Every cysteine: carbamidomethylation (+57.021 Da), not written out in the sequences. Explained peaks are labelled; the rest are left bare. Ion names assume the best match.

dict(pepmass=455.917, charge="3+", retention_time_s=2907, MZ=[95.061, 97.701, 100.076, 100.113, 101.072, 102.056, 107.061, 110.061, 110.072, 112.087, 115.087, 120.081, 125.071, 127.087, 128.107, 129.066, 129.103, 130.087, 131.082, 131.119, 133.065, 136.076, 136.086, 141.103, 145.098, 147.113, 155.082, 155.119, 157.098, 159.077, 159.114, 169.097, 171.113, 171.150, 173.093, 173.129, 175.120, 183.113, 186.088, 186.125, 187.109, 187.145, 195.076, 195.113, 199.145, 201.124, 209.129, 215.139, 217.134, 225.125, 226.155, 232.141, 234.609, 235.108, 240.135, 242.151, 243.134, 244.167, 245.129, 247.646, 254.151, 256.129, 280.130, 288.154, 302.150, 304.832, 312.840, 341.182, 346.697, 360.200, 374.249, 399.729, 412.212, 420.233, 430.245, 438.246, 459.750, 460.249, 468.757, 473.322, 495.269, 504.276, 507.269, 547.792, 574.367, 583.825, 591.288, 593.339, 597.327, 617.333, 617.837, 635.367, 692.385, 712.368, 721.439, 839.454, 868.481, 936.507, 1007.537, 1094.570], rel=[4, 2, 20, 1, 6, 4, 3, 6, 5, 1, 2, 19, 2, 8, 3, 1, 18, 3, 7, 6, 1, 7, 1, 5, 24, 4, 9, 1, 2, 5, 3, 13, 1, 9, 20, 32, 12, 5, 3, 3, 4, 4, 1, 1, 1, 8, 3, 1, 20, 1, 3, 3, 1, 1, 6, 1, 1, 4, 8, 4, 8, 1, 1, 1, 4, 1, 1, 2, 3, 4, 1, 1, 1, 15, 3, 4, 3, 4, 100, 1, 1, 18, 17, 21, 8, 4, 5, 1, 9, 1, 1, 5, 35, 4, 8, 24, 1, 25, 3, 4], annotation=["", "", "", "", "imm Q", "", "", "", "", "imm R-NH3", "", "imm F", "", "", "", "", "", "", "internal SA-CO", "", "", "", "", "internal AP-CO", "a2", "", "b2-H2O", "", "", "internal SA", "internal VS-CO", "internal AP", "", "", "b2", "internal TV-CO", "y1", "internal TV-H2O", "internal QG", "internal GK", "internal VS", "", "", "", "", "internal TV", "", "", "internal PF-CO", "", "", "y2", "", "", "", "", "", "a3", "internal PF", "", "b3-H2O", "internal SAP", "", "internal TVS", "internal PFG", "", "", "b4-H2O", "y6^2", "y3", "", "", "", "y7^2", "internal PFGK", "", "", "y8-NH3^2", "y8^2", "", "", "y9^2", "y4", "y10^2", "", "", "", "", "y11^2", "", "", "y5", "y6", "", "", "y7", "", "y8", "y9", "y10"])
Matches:
- ATVSAPFGKFQGR - near certain
Modified residues: none | Share of listed intensity explained: 73% | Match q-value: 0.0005 | Protein: Plectin (Plec, Q9QXS1) | Protein positions: 3052-3064 | Residues the ladder does not order: A1-T2

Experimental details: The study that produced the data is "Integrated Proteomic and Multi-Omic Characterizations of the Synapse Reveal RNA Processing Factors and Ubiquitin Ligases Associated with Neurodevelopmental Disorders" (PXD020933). Species listed for the study: Homo sapiens and Mus musculus. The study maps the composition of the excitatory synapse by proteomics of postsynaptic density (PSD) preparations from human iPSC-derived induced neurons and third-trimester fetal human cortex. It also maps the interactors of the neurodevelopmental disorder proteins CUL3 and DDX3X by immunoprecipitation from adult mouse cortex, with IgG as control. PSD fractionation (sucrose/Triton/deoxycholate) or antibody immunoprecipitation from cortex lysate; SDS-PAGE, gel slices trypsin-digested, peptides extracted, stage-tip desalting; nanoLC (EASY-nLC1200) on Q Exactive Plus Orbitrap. Conditions of this sample: material: cortex; genotype: wild type; treatment: immunoprecipitation with anti-CUL3; time: adult; extract: immunoprecipitate. The proteins underwent trypsin digestion. MS/MS fragmentation: HCD.